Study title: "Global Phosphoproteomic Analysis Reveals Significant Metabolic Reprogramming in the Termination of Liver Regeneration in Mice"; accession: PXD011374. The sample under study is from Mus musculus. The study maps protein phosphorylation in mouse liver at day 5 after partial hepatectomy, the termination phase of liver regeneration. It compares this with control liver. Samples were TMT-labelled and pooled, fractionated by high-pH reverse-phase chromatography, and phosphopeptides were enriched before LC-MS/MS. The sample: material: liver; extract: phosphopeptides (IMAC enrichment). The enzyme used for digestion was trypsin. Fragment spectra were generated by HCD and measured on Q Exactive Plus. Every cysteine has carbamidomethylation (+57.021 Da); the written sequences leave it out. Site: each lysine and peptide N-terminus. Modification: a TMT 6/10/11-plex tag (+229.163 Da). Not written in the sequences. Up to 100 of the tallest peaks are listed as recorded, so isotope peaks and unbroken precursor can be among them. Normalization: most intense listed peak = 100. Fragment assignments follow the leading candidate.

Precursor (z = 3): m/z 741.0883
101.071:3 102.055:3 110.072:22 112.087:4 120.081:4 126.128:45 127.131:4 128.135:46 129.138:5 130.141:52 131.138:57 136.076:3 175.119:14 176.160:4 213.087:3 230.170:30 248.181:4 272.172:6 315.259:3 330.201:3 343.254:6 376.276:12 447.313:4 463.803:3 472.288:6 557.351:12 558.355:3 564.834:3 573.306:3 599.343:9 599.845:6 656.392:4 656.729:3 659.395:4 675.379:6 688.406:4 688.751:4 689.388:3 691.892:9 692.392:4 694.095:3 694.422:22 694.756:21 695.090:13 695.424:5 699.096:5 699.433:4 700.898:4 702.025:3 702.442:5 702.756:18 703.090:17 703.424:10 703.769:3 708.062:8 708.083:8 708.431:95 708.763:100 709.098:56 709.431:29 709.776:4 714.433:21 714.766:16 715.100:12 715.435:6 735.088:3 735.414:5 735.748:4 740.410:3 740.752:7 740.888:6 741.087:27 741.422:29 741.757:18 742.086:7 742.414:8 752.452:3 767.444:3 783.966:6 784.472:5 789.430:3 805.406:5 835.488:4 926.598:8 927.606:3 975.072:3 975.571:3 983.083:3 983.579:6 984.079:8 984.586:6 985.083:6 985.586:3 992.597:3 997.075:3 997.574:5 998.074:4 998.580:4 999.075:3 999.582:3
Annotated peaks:
ion	m/z
y1 +R	175.119
y4 +PSL	472.288
y6 +PK	926.598
y6++	463.803
y9++ +QRS(ph)	689.388
y11++ +LS	789.430
b1 +L	343.254
b3 +VD	557.351
b8++	564.834
y12-H3PO4++	783.966
b9-H3PO4++	599.343
b14-H3PO4++	975.072
a1	315.259
prec-H3PO4+++	708.431
prec-H2O+++	735.088
prec+++	741.087
immonium Q	101.071
immonium R-NH3	112.087
whole tag	230.170
reporter ion	126.128
reporter ion	127.131
reporter ion	128.135
reporter ion	129.138
reporter ion	130.141
reporter ion	131.138
b3 isotope	558.355
b9-H3PO4++ isotope	599.845
prec-H3PO4+++ isotope	708.763
prec-H3PO4+++ 2nd isotope	709.098
prec-H3PO4+++ 3rd isotope	709.431
prec+++ isotope	741.422
prec+++ 2nd isotope	741.757
prec+++ 3rd isotope	742.086
y12-H3PO4++ isotope	784.472
y6 isotope	927.606
b14-H3PO4++ isotope	975.571
Assignment: LVDSLSQRS(ph)PKPSLR
Chance of being right: 98%
Competing matches: nothing close
PTMs: phosphorylation on S9 | Error: +1.5 ppm | Bonds covered: 8 of 14 | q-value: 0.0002 | Source protein: Septin-9 (Septin9, Q80UG5) | Residues: 77-91 | Protein's organism: Mus musculus | Stretches of unproven order: V2-D3, L5-S6, Q7-R8, P10-K11, P12-L14